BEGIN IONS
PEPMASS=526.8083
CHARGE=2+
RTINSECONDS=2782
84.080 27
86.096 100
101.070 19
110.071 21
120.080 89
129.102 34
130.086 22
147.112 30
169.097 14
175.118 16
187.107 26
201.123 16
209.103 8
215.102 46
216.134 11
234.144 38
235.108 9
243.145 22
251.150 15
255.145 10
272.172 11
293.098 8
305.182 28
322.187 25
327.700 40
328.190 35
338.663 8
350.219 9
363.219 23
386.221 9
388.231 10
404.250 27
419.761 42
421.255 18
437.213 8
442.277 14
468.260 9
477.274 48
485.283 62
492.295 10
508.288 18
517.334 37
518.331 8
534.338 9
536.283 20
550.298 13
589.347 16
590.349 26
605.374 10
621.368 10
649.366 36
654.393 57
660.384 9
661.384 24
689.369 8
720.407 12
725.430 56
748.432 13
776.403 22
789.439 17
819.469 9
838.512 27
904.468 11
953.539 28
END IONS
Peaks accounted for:
mz,ion
147.112,y1 +K
234.144,y2 +S
305.182,y3 +A
404.250,y4 +V
517.334,y5 +L
654.393,y6 +H
327.700,y6++
725.430,y7 +A
363.219,y7++
838.512,y8 +L
419.761,y8++
953.539,y9 +D
477.274,y9++
215.102,b2 +VD
328.190,b3 +L
536.283,b5 +AH
649.366,b6 +L
748.432,b7 +V
819.469,b8 +A
129.102,y1-H2O
130.086,y1-NH3
216.134,y2-H2O
187.107,a2
508.288,a5
621.368,a6
209.103,internal-AH
251.150,internal-HL
322.187,internal-LAH
350.219,internal-HLV
421.255,internal-AHLV
437.213,internal-DLAH
84.080,immonium K-NH3
86.096,immonium L/I
110.071,immonium H
Peptide call: VDLAHLVASK, probability 0.99
Precursor error: -0.5 ppm | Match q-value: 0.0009 | Measured neutral mass: 1051.602 Da | Peptide ends: one end was not made by the enzyme | Residues the ladder does not order: none

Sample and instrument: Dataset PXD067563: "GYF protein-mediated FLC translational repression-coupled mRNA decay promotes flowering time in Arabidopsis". The origin of the sample is Arabidopsis thaliana. Recorded for this sample: material: seedlings; time: 1 week old; genotype: gyf-1 complemented with pGYF1-GYF1-GFP; treatment: GFP-Trap pull-down; extract: GFP-Trap immunoprecipitate, on-bead digest. The proteins were cleaved with trypsin. Spectra were recorded on Orbitrap Eclipse using HCD fragmentation.